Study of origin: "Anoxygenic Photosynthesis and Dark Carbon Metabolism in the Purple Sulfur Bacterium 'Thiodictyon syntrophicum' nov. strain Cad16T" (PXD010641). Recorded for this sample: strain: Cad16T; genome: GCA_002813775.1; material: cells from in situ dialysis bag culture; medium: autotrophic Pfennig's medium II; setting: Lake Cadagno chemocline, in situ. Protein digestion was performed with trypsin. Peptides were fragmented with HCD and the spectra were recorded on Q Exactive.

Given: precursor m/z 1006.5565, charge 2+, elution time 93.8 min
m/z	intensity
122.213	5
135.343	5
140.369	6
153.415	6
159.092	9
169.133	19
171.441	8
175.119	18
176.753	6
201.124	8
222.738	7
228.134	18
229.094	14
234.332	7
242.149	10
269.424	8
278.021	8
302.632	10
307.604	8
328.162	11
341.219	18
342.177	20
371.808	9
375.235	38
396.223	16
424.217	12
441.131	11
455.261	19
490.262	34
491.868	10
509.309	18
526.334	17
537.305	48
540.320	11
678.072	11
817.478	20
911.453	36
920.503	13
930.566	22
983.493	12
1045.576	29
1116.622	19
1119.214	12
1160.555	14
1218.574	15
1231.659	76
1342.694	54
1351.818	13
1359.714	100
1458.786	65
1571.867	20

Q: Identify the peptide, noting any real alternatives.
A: VNGGLLVQDADLTLIDSLR, very strong, 99%

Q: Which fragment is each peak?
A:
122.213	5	none
135.343	5	none
140.369	6	none
153.415	6	none
159.092	9	none
169.133	19	none
171.441	8	none
175.119	18	y1
176.753	6	none
201.124	8	internal SL
222.738	7	none
228.134	18	internal VQ
229.094	14	internal NGG
234.332	7	none
242.149	10	none
269.424	8	none
278.021	8	none
302.632	10	none
307.604	8	none
328.162	11	b4
341.219	18	internal LVQ
342.177	20	internal NGGL
371.808	9	none
375.235	38	y3
396.223	16	none
424.217	12	b5-NH3
441.131	11	none
455.261	19	none
490.262	34	y4
491.868	10	none
509.309	18	none
526.334	17	none
537.305	48	b6-NH3
540.320	11	none
678.072	11	none
817.478	20	y7
911.453	36	none
920.503	13	none
930.566	22	y8
983.493	12	none
1045.576	29	none
1116.622	19	y10
1119.214	12	none
1160.555	14	none
1218.574	15	none
1231.659	76	y11
1342.694	54	y12-NH3
1351.818	13	none
1359.714	100	y12
1458.786	65	y13
1571.867	20	y14

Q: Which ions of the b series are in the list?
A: b4.

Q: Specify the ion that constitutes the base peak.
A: At m/z 1359.714: y12, corresponding to the last 12 residues (QDADLTLIDSLR), charge 1+.

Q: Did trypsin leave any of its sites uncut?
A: No.

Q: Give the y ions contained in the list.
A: y1, y3, y4, y7, y8, y10, y11, y12, y13 and y14.